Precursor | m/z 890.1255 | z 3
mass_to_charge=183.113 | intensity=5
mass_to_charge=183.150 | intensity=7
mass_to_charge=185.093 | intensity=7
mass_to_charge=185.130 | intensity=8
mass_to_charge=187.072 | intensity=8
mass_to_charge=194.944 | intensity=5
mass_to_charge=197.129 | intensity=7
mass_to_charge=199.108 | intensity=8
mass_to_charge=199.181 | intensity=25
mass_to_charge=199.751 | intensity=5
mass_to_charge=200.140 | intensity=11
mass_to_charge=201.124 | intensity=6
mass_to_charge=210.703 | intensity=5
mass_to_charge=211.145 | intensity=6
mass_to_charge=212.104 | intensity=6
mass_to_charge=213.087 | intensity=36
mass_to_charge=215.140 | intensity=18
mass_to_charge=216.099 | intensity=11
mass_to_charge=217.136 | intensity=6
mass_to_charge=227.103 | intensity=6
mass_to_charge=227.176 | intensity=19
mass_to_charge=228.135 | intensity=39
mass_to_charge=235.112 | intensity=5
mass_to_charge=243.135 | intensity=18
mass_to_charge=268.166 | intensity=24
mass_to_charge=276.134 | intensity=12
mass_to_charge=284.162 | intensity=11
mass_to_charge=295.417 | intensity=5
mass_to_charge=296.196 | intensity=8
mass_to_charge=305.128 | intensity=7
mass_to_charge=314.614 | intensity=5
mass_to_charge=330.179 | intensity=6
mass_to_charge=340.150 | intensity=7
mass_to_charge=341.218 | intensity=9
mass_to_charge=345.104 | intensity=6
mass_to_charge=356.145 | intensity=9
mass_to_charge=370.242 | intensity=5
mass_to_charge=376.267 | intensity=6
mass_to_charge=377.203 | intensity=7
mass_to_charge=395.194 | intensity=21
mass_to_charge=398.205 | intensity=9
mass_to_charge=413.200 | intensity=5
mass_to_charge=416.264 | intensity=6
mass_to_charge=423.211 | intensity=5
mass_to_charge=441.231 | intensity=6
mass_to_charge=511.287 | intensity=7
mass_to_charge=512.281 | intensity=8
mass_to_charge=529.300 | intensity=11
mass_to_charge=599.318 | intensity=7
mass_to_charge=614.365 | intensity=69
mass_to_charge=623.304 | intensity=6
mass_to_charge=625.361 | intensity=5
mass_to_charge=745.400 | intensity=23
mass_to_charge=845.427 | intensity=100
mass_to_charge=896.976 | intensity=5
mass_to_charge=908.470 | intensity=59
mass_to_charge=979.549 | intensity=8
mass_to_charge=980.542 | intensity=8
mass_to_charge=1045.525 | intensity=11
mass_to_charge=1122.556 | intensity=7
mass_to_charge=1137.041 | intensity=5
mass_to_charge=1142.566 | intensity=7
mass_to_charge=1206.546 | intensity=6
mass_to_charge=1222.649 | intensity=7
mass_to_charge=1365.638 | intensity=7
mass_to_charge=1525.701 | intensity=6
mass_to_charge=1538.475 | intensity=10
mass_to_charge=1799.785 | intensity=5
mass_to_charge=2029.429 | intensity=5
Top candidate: STLNLLFSGEIKDQDVYMPTAGLR
Est. probability: 85%
Lower-ranked matches: none in contention
Mods: none | Calculated monoisotopic mass: 2667.3578 Da | Mass error: -1.2 ppm | Share of listed intensity explained: 28% | From protein: Aminopeptidase (SMACR_00380, A0A8S8ZP02) | Organism: Sordaria macrospora
Peak identities:
* 614.37 = y6
* 908.47 = y8
* 745.40 = y7
* 284.16 = b3-H2O
* 1045.53 = b10-NH3
* 529.30 = b5
* 398.21 = b4-H2O
* 341.22 = int LNL
* 512.28 = b5-NH3
* 511.29 = b5-H2O
* 1365.64 = y12
* 1122.56 = y10
* 416.26 = y4
* 625.36 = b6-NH3

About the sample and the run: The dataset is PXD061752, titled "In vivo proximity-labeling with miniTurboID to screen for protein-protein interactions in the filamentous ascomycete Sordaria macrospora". Origin (species): Sordaria macrospora. Sample conditions: material: mycelium, biotin affinity-enriched proteins; medium: Biomalt maize medium. enzyme=trypsin. Run on Q Exactive HF. The peak lists were processed by MaxQuant, which moves fragments of known charge to their 1+ m/z.